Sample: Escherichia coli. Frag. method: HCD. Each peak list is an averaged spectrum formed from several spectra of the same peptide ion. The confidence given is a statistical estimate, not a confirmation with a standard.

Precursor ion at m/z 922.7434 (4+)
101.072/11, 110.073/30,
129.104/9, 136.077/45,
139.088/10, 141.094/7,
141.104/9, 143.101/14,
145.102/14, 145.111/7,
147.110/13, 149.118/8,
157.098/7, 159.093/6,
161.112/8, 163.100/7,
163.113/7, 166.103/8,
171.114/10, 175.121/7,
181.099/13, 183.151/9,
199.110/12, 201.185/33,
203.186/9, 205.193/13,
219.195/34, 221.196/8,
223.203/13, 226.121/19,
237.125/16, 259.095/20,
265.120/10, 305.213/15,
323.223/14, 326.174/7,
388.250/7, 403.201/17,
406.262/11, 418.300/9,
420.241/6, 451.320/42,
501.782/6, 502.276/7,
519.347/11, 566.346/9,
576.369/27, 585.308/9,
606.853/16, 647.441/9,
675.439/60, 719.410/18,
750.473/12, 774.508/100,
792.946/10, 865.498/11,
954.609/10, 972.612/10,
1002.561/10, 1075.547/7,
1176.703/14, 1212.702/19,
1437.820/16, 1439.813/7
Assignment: [+304.2054]-TIGVVPTFGVTYTGNYEFPQPLHDALDK[+304.2054]
ID confidence: secure, 99%
PTMs: an iTRAQ 8-plex tag on the N-terminus and an iTRAQ 8-plex tag on K28
Elemental formula: C157[13C]14H259N39[15N]2O49
Monoisotopic mass: 3686.9446 Da
What each peak is:
mz,ion
774.508,b5
675.439,b4
136.077,imm. Y
451.320,y1
110.073,imm. H
576.369,b3
226.121,int PQ
1212.702,y8
719.410,y10++
403.201,int PTFG
237.125,int TY-CO
606.853,y8++
1437.820,y10
305.213,intact tag
1176.703,b9
181.099,int PT-H2O
199.110,int PT
750.473,y4
406.262,b1
865.498,y5
101.072,imm. Q
519.347,b2
171.114,int IG
954.609,b7-H2O
265.120,int TY
1002.561,y6
792.946,y11++
972.612,b7
647.441,a4
566.346,y2
129.104,int GV-CO
502.276,int PTFGV
157.098,int GV
501.782,y6++